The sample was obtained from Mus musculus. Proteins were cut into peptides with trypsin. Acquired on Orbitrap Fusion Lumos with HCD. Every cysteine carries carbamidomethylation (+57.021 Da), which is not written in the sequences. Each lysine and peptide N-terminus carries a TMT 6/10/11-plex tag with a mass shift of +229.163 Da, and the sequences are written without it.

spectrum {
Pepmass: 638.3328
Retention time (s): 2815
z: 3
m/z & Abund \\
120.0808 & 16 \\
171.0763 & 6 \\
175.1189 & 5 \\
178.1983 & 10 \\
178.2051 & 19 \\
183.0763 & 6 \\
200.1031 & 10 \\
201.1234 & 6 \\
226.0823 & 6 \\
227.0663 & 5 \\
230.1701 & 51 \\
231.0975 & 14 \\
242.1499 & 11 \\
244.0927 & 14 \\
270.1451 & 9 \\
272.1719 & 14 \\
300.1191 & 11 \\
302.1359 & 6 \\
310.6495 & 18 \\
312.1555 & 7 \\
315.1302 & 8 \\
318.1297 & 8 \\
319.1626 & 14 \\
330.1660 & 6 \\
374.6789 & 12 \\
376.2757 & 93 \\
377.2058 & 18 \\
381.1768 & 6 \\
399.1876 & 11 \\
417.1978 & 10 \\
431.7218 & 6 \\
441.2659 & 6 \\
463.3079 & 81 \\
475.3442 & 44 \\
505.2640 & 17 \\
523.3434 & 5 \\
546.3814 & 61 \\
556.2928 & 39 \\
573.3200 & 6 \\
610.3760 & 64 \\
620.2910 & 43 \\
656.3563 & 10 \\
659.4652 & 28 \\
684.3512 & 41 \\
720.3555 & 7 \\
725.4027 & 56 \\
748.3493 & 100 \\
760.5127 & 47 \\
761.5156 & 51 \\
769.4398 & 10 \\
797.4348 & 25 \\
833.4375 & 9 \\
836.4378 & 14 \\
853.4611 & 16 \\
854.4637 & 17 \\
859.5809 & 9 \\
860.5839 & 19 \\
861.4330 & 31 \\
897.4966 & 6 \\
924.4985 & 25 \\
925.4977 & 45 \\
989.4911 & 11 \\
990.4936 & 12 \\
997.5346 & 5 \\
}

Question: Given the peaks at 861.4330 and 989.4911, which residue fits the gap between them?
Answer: The separation is 128.0581, consistent with glutamine (Q) at residue mass 128.0586.

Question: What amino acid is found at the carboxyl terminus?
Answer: Lysine, symbol K.

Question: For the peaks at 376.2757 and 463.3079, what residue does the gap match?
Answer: The separation is 87.0322, consistent with serine (S) at residue mass 87.0320.

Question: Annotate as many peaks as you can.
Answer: 376.2757 (y1) | 463.3079 (y2) | 610.3760 (y3) | 725.4027 (y4) | 853.4611 (y5) | 924.4985 (y6) | 377.2058 (b1) | 505.2640 (b2) | 620.2910 (b3) | 748.3493 (b4) | 861.4330 (b5) | 989.4911 (b6) | 836.4378 (y5-NH3) | 441.2659 (b2-CH4SO) | 556.2928 (b3-CH4SO) | 684.3512 (b4-CH4SO) | 797.4348 (b5-CH4SO) | 925.4977 (b6-CH4SO) | 720.3555 (a4) | 833.4375 (a5) | 200.1031 (internal QA) | 242.1499 (internal QL) | 244.0927 (internal QD) | 315.1302 (internal AQD) | 120.0808 (F immonium) | 230.1701 (cleaved tag) | 854.4637 (y5 13C) | 990.4936 (b6 13C)

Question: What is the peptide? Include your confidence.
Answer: M(ox)QDQLQAQDFSK
Posterior probability: 99%
Runners-up: -

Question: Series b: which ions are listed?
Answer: b1, b2, b3, b4, b5 and b6.